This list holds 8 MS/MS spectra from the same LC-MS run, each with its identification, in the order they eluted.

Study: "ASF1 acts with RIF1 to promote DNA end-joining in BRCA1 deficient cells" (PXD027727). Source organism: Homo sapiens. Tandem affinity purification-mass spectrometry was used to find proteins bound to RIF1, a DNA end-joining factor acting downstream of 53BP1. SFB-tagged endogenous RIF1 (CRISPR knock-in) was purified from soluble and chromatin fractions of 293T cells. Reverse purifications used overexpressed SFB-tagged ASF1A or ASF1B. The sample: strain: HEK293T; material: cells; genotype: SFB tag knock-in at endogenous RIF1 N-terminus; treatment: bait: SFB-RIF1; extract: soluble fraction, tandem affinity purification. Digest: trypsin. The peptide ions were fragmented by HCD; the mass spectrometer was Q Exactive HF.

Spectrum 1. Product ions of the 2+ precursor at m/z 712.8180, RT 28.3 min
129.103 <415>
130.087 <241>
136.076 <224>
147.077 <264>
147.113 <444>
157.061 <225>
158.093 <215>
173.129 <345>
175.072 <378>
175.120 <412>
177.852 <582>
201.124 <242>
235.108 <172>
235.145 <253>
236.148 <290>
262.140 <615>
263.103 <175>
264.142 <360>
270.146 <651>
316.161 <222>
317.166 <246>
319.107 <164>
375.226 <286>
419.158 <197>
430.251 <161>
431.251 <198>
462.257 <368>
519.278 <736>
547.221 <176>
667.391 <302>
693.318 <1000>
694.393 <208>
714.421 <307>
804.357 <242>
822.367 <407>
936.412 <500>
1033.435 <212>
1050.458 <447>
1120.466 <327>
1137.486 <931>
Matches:
  SSLSNNEC[+71.0371]GSLDK, probability 90%
Explained peaks: 1137.486 [y10], 519.278 [y5], 270.146 [b3-H2O], 262.140 [y2], 936.412 [y8], 1050.458 [y9], 147.113 [y1], 129.103 [y1-H2O], 822.367 [y7], 175.072 [b2], 462.257 [y4], 173.129 [internal SL-CO], 1120.466 [y10-NH3], 375.226 [y3], 147.077 [a2], 201.124 [internal SL], 804.357 [y7-H2O], 130.087 [y1-NH3], 157.061 [b2-H2O], 1033.435 [y9-NH3], 319.107 [internal C[+71.0371]GS]

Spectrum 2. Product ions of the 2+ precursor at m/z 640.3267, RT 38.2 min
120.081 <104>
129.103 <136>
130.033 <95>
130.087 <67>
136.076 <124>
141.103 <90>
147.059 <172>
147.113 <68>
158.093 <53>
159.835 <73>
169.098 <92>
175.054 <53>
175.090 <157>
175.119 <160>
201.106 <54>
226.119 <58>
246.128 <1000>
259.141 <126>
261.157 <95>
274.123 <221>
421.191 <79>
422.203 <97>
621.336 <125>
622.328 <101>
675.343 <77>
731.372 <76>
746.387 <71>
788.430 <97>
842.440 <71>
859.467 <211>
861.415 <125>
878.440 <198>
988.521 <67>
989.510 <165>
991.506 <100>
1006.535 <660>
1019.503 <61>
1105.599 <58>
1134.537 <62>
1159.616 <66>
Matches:
  C[+71.0371]VFALREENK, probability 90%
Explained peaks: 246.128 [a2], 1006.535 [y8], 274.123 [b2], 859.467 [y7], 147.059 [a1], 989.510 [y8-NH3], 129.103 [y1-H2O], 120.081 [imm F], 991.506 [a8], 788.430 [y6], 261.157 [y2], 421.191 [b3], 675.343 [y5], 842.440 [y7-NH3], 147.113 [y1], 130.087 [y1-NH3], 988.521 [y8-H2O], 1019.503 [b8], 1105.599 [y9]

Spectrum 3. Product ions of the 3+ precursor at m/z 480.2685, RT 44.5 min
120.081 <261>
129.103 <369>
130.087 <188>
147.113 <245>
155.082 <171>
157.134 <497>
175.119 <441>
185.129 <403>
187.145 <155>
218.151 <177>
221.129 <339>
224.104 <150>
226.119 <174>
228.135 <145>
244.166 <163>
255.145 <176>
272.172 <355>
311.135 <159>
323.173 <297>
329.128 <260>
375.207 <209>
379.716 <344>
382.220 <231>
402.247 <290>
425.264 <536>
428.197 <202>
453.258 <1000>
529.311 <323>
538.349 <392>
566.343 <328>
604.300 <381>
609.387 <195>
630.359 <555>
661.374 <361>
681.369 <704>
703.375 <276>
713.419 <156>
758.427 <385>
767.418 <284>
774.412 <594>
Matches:
  RPGAALDPGC[+71.0371]VLAK, probability 90%
Explained peaks: 453.258 [b5], 681.369 [b7], 425.264 [a5], 538.349 [a6], 758.427 [y7], 129.103 [y1-H2O], 661.374 [y6], 379.716 [y7^2], 566.343 [b6], 329.128 [internal PGC[+71.0371]], 147.113 [y1], 382.220 [b4], 428.197 [internal PGC[+71.0371]V], 130.087 [y1-NH3], 218.151 [y2], 226.119 [internal PGA]

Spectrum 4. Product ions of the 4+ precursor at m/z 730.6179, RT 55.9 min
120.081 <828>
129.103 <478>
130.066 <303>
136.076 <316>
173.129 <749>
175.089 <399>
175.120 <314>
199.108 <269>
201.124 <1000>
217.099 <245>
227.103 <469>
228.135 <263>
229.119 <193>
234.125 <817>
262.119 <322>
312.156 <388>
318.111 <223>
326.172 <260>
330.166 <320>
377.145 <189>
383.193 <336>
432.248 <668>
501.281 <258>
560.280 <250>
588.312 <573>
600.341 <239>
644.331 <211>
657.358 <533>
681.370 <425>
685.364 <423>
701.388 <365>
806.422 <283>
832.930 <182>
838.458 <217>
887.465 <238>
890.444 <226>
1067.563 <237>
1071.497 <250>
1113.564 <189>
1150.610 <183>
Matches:
  SLVQANPEVAMDSIIHM[Oxidation]TQHISPTQR, probability 90%
Explained peaks: 201.124 [b2], 173.129 [a2], 588.312 [y5], 701.388 [y6], 175.120 [y1], 326.172 [internal PEV], 501.281 [y4], 1067.563 [y9], 890.444 [y15^2], 318.111 [internal AMD], 838.458 [y7], 832.930 [y14^2]

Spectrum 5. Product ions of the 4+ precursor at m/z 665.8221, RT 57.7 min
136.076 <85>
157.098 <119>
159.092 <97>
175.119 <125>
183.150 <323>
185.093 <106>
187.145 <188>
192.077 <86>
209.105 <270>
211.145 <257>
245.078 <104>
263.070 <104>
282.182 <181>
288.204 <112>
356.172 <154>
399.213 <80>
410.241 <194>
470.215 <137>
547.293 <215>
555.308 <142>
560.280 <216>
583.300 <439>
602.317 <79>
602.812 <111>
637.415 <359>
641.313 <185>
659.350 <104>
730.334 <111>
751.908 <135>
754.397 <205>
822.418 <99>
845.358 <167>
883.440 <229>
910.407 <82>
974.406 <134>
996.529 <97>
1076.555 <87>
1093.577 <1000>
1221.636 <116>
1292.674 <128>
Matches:
  AHFGGIM[Oxidation]DEPSPLAQPLELNQHSR, probability 90%
Explained peaks: 1093.577 [y9], 583.300 [b6], 183.150 [internal PL-CO], 209.105 [b2], 211.145 [internal PL], 883.440 [y7], 547.293 [y9^2], 754.397 [y6], 410.241 [internal PLAQ], 641.313 [y5], 282.182 [internal PLA], 845.358 [b8], 356.172 [b3], 555.308 [a6], 470.215 [b5], 751.908 [y13^2], 974.406 [b9], 1292.674 [y11], 175.119 [y1], 157.098 [internal PS-CO], 1221.636 [y10], 730.334 [b7], 602.812 [y10-NH3^2], 185.093 [internal PS], 245.078 [internal DE], 263.070 [internal M[Oxidation]D], 996.529 [y8], 1076.555 [y9-NH3], 910.407 [b9-CH4SO], 399.213 [y3], 602.317 [y10-H2O^2]

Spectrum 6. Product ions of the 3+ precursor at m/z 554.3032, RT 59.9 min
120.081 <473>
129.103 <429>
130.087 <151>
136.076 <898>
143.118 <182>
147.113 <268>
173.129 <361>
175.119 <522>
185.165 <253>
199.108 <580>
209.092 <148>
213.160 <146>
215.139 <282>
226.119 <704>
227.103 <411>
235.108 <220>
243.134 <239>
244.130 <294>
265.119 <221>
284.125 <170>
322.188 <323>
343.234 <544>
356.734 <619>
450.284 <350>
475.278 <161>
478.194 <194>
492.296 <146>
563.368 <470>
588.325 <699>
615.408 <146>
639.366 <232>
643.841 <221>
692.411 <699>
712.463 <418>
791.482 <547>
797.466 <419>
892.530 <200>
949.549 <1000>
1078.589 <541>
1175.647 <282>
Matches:
  GSVLEPEGTVEIKFR, probability 99%
Explained peaks: 949.549 [y8], 226.119 [b3-H2O], 588.325 [y10^2], 692.411 [y5], 199.108 [internal EP-CO], 791.482 [y6], 1078.589 [y9], 175.119 [y1], 120.081 [imm F], 563.368 [y4], 227.103 [internal EP], 450.284 [y3], 322.188 [y2], 244.130 [b3], 215.139 [internal LE-CO], 1175.647 [y10], 185.165 [internal VL-CO], 243.134 [internal LE], 643.841 [y11-H2O^2], 892.530 [y7], 284.125 [internal PEG], 475.278 [y8^2], 209.092 [internal EP-H2O], 213.160 [internal VL]

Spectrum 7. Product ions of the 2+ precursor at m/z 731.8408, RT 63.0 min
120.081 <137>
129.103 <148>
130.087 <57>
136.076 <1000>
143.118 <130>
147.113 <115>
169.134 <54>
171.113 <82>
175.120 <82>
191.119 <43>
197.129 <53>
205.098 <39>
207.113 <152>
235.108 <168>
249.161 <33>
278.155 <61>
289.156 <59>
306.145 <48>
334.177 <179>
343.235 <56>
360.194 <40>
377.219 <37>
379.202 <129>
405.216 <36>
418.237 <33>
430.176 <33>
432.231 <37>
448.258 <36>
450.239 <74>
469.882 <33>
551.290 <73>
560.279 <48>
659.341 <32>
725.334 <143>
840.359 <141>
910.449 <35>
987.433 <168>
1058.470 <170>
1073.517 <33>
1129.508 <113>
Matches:
  GLYAAFDC[+71.0371]TATMK, probability 90%
Explained peaks: 136.076 [imm Y], 334.177 [b3], 1058.470 [y9], 235.108 [internal YA], 987.433 [y8], 207.113 [internal YA-CO], 129.103 [y1-H2O], 725.334 [y6], 840.359 [y7], 120.081 [imm F], 143.118 [a2], 379.202 [y3], 147.113 [y1], 1129.508 [y10], 171.113 [b2], 450.239 [y4], 551.290 [y5], 278.155 [y2], 130.087 [y1-NH3], 306.145 [internal YAA], 432.231 [y4-H2O], 377.219 [a4], 405.216 [b4]

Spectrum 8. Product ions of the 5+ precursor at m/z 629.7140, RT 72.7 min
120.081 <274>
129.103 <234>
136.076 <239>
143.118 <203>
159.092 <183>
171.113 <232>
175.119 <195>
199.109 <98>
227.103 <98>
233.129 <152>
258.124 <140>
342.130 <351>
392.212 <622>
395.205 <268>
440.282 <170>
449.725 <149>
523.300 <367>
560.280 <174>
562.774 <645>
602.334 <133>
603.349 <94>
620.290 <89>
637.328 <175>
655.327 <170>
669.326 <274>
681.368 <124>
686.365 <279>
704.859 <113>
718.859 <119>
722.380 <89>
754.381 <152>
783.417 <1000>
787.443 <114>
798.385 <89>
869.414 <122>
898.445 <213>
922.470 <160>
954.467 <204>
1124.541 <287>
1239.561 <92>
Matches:
  IGLAEEIRHM[Oxidation]FHVAWVDPEDPYKGYR, probability 90%
Explained peaks: 783.417 [y6], 562.774 [y9^2], 392.212 [y6^2], 523.300 [y4], 342.130 [internal DPE], 1124.541 [y9], 686.365 [y5], 120.081 [imm F], 395.205 [y3], 136.076 [imm Y], 171.113 [b2], 898.445 [y7], 143.118 [a2], 175.119 [y1], 159.092 [imm W], 449.725 [y7^2], 258.124 [internal AW], 199.109 [internal PE-CO], 227.103 [internal PE], 1239.561 [y10], 798.385 [y13^2], 620.290 [y10^2]